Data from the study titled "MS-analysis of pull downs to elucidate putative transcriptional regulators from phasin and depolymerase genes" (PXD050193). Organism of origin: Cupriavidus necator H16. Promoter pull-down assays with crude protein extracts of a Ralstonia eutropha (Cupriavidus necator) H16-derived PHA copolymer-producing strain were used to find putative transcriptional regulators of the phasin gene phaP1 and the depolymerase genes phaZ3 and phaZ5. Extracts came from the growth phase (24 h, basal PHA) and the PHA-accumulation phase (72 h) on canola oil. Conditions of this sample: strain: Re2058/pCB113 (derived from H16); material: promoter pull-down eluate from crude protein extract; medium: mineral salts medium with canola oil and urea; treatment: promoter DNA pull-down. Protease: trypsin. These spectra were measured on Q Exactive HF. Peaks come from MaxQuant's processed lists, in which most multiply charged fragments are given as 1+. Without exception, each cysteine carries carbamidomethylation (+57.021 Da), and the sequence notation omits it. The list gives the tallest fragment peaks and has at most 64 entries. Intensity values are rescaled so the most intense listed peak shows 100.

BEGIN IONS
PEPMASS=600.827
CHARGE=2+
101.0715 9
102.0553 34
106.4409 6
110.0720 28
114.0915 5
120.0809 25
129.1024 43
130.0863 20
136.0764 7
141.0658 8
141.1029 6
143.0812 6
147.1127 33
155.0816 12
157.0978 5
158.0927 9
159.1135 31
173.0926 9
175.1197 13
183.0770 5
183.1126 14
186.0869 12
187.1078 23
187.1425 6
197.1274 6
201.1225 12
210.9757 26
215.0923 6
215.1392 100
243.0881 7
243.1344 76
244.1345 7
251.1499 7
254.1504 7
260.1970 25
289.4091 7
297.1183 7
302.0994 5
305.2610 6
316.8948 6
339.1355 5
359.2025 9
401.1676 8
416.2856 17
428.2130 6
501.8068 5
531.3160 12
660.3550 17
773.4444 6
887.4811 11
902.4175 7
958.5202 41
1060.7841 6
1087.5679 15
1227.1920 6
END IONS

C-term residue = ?
K = lysine.

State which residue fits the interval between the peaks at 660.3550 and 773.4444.
Observed 113.0894, residue mass 113.0841, matched to leucine or isoleucine (L/I).

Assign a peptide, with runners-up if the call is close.
IEANLQ[Deamidated]DGVLK
Match probability: 0.99
Also possible: n/a

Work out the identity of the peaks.
215.1392 [a2], 243.1344 [b2], 129.1024 [y1-H2O], 958.5202 [y9], 102.0553 [imm. E], 147.1127 [y1], 260.1970 [y2], 130.0863 [y1-NH3], 660.3550 [y6], 416.2856 [y4], 1087.5679 [y10], 531.3160 [y5], 186.0869 [AN internal], 887.4811 [y8], 158.0927 [AN-CO internal], 401.1676 [Q[Deamidated]DGV internal], 428.2130 [b4], 773.4444 [y7], 302.0994 [Q[Deamidated]DG internal], 157.0978 [GV internal]

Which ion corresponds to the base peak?
m/z 215.1392 corresponds to a2, i.e. the first 2 residues (IE), charge 1+, minus CO.